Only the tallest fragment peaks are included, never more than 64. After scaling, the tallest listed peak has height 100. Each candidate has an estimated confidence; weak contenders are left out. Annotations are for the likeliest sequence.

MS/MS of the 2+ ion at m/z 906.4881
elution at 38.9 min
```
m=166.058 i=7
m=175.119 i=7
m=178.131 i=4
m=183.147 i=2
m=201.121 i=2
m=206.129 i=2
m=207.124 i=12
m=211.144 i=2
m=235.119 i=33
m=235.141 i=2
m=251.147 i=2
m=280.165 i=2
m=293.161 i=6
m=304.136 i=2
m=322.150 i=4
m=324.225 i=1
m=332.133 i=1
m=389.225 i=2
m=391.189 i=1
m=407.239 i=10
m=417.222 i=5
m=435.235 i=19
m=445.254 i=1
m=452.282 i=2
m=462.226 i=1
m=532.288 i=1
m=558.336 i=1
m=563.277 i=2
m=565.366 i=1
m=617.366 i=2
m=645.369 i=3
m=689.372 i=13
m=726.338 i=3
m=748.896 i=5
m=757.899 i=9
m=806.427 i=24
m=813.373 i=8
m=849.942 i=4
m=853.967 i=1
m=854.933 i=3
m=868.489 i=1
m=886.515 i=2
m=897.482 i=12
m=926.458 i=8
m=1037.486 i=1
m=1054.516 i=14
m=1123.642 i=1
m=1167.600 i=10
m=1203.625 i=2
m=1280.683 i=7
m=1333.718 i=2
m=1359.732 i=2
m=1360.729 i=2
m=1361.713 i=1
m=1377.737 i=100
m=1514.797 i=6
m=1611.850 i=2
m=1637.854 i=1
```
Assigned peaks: 175.119 -> y1 | 201.121 -> b2 | 207.124 -> internal-PH-CO | 211.144 -> internal-PL | 235.119 -> internal-PH | 280.165 -> b3-H2O | 322.150 -> internal-SPH | 391.189 -> y3 | 407.239 -> a4 | 417.222 -> b4-H2O | 435.235 -> b4 | 445.254 -> internal-PHPL | 462.226 -> y4 | 532.288 -> b5 | 558.336 -> internal-PHPLL | 563.277 -> y5 | 645.369 -> b6 | 689.372 -> y12²⁺ | 726.338 -> y6 | 748.896 -> y13-H2O²⁺ | 757.899 -> y13²⁺ | 806.427 -> y14²⁺ | 813.373 -> y7 | 849.942 -> y15²⁺ | 886.515 -> b8 | 897.482 -> precursor-H2O²⁺ | 926.458 -> y8 | 1037.486 -> y9-NH3 | 1054.516 -> y9 | 1167.600 -> y10 | 1280.683 -> y11 | 1333.718 -> b12-NH3 | 1359.732 -> y12-H2O | 1360.729 -> y12-H2O iso1 | 1377.737 -> y12 | 1514.797 -> y13 | 1611.850 -> y14 | 1637.854 -> b15
Best hit: LSPHPLLQLSYTATDR
Estimated probability: 99%
Modified residues: none
Calculated monoisotopic mass: 1810.9577 Da
Precursor mass error: +2.2 ppm
Residues whose order the peaks leave open: T14-D15

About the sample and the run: Organism(s): Homo sapiens. Sample conditions: run type: fraction series; strain: Hep3B; material: cells; health: hepatocellular carcinoma; method: Q Exactive, data-dependent LC-MS/MS; fraction: fraction 18. Spectra were acquired by HCD fragmentation.